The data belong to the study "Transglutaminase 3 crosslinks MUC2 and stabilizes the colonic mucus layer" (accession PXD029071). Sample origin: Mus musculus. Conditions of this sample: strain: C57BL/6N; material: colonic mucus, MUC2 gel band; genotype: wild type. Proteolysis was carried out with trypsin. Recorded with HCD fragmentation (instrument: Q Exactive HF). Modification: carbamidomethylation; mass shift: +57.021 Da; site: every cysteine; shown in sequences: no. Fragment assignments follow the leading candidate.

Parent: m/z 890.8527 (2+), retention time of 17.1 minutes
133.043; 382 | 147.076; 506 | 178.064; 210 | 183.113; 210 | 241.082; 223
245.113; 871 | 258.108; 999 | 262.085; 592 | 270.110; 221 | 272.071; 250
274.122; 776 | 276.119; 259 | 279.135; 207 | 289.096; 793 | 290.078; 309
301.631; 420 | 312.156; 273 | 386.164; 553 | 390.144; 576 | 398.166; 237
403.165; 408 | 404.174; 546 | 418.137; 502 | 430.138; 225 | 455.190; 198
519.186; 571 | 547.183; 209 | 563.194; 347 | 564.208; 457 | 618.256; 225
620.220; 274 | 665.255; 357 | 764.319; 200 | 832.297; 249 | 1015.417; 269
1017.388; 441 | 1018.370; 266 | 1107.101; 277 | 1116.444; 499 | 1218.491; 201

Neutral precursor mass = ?
In daltons, 1779.691, from (m/z − 1.00728) × 2.

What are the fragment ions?
y2 = 147.076 | y3 = 276.119 | y4 = 404.174 | y5 = 564.208 | y6 = 665.255 | y7 = 764.319 | y12 = 1218.491 | b2 = 274.122 | b3 = 403.165 | b4 = 563.194 | b5 = 620.220 | b7 = 832.297 | b9 = 1017.388 | b10 = 1116.444 | y3-H2O = 258.108 | y4-H2O = 386.164 | y5-NH3 = 547.183 | int TC = 262.085 | int GPD = 270.110 | int CE-H2O = 272.071 | int CQ = 289.096 | int CE = 290.078 | int TCQ = 390.144 | int PDGQ = 398.166 | int CQE = 418.137 | int CGPD = 430.138 | int TCQE = 519.186 | C(cam) immonium = 133.043

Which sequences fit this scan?
LCECGPDGQVTCQEGA (near certain)

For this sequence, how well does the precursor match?
Against the calculated m/z of 890.8504, the error is +2.6 ppm.

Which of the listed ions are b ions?
b2, b3, b4, b5, b7, b9 and b10.

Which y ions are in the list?
y2, y3, y4, y5, y6, y7 and y12.

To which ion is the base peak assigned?
m/z 258.108 is y3-H2O: the last 3 residues (EGA), charge 1+ after loss of water.